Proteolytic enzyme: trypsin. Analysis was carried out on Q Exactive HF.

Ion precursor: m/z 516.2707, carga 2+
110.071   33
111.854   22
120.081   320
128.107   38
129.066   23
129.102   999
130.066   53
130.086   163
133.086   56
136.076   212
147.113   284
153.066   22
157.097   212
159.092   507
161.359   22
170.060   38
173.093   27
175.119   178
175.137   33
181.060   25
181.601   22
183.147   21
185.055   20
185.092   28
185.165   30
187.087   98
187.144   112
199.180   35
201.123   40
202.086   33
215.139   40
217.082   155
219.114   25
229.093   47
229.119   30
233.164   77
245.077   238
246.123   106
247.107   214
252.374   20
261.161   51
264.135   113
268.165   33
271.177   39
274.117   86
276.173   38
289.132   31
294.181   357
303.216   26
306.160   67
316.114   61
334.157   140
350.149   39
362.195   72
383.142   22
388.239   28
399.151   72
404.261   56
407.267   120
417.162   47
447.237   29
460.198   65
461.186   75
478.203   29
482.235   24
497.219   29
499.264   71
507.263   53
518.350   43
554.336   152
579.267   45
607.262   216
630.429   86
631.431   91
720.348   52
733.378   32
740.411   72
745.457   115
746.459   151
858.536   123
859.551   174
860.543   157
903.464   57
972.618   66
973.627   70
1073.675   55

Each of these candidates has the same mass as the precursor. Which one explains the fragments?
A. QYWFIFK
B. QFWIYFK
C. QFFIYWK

A, sequence QYWFIFK.

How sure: 99%
Interpreted peaks:
* 147.11 = y(1)+
* 294.18 = y(2)+
* 407.27 = y(3)+
* 554.34 = y(4)+
* 740.41 = y(5)+
* 903.46 = y(6)+
* 478.20 = b(3)+
* 129.10 = y(1)-H2O+
* 130.09 = y(1)-NH3+
* 276.17 = y(2)-H2O+
* 362.20 = y(5)-NH3++
* 274.12 = b(2)-H2O+
* 460.20 = b(3)-H2O+
* 461.19 = b(3)-NH3+
* 607.26 = b(4)-H2O+
* 720.35 = b(5)-H2O+
* 264.14 = a(2)+
* 507.26 = precursor-H2O++
* 447.24 = internal-WFI
* 497.22 = internal-YWF
* 120.08 = Imm-F
* 136.08 = Imm-Y
* 159.09 = Imm-W